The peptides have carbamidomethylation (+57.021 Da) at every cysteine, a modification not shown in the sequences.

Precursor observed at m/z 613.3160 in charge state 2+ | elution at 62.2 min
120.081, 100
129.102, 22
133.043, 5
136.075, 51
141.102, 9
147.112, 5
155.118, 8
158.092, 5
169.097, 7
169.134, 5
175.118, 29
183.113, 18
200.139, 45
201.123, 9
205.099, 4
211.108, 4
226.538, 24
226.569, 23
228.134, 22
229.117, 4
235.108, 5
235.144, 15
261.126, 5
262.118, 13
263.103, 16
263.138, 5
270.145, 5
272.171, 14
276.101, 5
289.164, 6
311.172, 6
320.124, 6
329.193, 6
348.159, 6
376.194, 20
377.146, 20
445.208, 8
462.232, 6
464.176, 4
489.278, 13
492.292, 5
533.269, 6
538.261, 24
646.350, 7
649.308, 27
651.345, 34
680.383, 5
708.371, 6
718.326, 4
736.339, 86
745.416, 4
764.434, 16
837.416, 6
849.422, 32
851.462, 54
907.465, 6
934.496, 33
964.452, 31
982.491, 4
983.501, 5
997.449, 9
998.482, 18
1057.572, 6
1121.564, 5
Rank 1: NLM(ox)SIIYAER
Match confidence: near certain
Not ruled out: none found
Modified residues: oxidation on M3 | Precursor mass error: +0.2 ppm | Intensity explained: 32% | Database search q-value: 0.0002 | Source protein: Guanylate kinase (gmk, H9UER8) | Location: 188-197 | Protein's organism: Fervidobacterium pennivorans | Precursor neutral mass: 1224.617 Da | Residues the ladder does not order: N1-L2, Y7-E9
Fragment assignments: Imm-Y at 136.075, y1-NH3 at 158.092, y1 at 175.118, a2 at 200.139, b2-NH3 at 211.108, b2 at 228.134, b3-CH4SO at 311.172, internal LM(ox)S at 348.159, y4 at 538.261, y5 at 651.345, y6 at 764.434, y7 at 851.462, y8-CH4SO at 934.496

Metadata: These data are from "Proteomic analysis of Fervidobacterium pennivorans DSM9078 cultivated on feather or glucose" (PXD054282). The analysed material came from Fervidobacterium pennivorans DSM 9078. Conditions of this sample: strain: DSM 9078; genome: CP003260. The proteins had been digested by trypsin. Acquisition was done on Orbitrap Exploris 480.